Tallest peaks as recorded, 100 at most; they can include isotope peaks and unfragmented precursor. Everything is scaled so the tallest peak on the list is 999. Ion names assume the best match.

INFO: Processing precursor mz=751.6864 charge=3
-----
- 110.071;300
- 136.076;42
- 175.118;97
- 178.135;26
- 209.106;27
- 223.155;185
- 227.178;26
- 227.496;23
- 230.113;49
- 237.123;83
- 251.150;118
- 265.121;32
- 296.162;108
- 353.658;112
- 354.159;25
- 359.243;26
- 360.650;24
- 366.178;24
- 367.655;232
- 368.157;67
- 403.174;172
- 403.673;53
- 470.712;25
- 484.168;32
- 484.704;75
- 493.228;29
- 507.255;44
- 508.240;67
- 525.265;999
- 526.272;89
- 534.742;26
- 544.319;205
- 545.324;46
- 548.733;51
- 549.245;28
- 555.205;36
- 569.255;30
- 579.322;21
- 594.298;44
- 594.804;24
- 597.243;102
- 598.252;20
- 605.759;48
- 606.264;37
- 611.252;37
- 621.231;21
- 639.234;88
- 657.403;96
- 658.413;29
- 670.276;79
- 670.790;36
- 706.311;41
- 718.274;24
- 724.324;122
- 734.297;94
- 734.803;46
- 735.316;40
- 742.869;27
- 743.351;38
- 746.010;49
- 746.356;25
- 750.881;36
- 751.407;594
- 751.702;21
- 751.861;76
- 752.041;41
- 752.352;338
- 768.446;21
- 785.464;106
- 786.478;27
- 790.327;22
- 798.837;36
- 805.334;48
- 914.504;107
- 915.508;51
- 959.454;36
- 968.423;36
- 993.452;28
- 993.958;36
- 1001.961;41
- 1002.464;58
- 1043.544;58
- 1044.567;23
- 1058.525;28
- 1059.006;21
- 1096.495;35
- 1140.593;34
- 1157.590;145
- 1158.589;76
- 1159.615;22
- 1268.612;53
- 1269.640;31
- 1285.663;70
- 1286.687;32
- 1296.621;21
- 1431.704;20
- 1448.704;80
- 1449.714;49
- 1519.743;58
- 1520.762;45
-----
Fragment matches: 175.118: y1 +R; 359.243: y3 +AI; 544.319: y5 +GQ; 657.403: y6 +I; 785.464: y7 +Q; 914.504: y8 +E; 1043.544: y9 +E; 1157.590: y10 +N; 1285.663: y11 +Q; 1448.704: y12 +Y; 1519.743: y13 +A; 1001.961: y17++; 251.150: b2 +HI; 366.178: b3 +D; 597.243: b5 +C[+57.0215]A; 734.297: b6 +H; 367.655: b6++; 805.334: b7 +A; 403.174: b7++; 484.704: b8++ +Y; 548.733: b9++ +Q; 605.759: b10++ +N; 670.276: b11++ +E; 798.837: b13++ +EQ; 768.446: y7-NH3; 1268.612: y11-NH3; 1431.704: y12-NH3; 993.452: y17-NH3++; 790.327: b13-NH3++; 223.155: a2; 706.311: a6; 746.010: parent-NH3+++; 110.071: immonium H; 136.076: immonium Y; 368.157: b6++ isotope; 403.673: b7++ isotope; 545.324: y5 isotope; 606.264: b10++ isotope; 915.508: y8 isotope; 993.958: y17-NH3++ isotope; 1002.464: y17++ isotope; 1158.589: y10 isotope; 1449.714: y12 isotope
Peptide matches:
1) HIDC[+57.0215]AHAYQNEEQIGQAIR (99%)
Modified residues: carbamidomethylation on C4; Explained intensity: 45%; Bonds covered: 14 of 18; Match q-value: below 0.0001; Precursor neutral mass: 2252.037 Da; Stretches of unproven order: H1-I2, C4-A5, G15-Q16, A17-I18

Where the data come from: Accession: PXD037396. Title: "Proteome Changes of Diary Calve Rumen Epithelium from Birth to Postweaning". The analysed material came from Bos taurus. Recorded for this sample: strain: Holstein; material: rumen epithelium. Protease: trypsin. The peptide ions were fragmented by HCD; the mass spectrometer was Q Exactive HF.